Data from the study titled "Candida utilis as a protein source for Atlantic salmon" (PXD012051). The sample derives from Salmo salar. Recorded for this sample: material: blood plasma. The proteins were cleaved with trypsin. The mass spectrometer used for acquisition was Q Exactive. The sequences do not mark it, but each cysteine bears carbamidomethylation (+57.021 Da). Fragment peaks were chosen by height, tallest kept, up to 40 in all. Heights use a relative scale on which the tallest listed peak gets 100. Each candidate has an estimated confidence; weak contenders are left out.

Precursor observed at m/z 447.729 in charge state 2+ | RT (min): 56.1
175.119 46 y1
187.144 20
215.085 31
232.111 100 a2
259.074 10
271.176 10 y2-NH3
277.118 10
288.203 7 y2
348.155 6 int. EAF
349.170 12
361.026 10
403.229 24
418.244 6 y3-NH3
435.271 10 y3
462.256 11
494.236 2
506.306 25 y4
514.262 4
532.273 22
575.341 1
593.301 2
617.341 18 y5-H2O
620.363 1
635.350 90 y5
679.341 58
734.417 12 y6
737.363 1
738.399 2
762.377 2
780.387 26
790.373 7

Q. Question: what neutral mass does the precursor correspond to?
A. It comes to 893.443 Da, via (m/z − 1.00728) × 2.

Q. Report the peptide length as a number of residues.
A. The peptide has 7 residues.

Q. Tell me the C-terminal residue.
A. Arginine, symbol R.

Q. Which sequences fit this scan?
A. CVEAFLR - 99%
Apparently also in the isolation window: LTFEVER (2+), giving 403.229 [y3]; 532.273 [y4]; 679.341 [y5]; 780.387 [y6]